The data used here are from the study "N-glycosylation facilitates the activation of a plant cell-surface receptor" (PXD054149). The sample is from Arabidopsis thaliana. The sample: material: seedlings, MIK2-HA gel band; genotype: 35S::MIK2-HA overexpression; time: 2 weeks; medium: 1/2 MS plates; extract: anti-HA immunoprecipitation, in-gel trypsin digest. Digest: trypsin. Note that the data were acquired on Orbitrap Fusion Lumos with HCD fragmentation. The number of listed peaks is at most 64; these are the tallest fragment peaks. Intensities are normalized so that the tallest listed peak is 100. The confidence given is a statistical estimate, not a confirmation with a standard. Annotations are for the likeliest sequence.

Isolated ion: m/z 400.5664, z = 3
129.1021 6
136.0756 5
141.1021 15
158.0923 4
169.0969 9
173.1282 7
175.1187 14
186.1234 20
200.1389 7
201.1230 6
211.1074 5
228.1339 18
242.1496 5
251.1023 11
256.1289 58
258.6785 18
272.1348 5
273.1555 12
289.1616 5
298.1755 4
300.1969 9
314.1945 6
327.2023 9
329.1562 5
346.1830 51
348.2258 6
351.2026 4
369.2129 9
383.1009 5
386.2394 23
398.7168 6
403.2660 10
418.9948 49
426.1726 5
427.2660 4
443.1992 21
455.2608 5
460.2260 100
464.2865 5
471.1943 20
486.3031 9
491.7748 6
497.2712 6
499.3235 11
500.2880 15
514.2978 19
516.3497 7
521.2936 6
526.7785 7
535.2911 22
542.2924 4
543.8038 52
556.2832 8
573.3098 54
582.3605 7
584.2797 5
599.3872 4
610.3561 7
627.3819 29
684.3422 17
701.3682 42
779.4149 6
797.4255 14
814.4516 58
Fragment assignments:
175.1187,y(1) +R
289.1616,y(2) +N
346.1830,y(3) +G
460.2260,y(4) +N
573.3098,y(5) +L
701.3682,y(6) +Q
814.4516,y(7) +L
500.2880,y(8)^2+ +K(+57.02)
543.8038,y(9)^2+ +S
201.1230,b(2) +IS
386.2394,b(3) +K(+57.02)
499.3235,b(4) +L
627.3819,b(5) +Q
314.1945,b(5)^2+
158.0923,y(1)-NH3
272.1348,y(2)-NH3
329.1562,y(3)-NH3
443.1992,y(4)-NH3
556.2832,y(5)-NH3
684.3422,y(6)-NH3
797.4255,y(7)-NH3
491.7748,y(8)-NH3^2+
535.2911,y(9)-NH3^2+
369.2129,b(3)-NH3
610.3561,b(5)-NH3
173.1282,a(2)
599.3872,a(5)
200.1389,internal LN-CO
228.1339,internal LN
242.1496,internal LQ
273.1555,internal SK(+57.02)
427.2660,internal K(+57.02)LQ
514.2978,internal SK(+57.02)LQ
Putative peptide: ISK(+57.02)LQLNGNR (90%)
Mods: carbamidomethylation on K3
Elemental formula: C50H90N18O16
Calculated monoisotopic mass: 1198.6782 Da
Intensity explained: 66%
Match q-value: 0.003
Measured neutral mass: 1198.677 Da
Order not fixed by the main ion series: none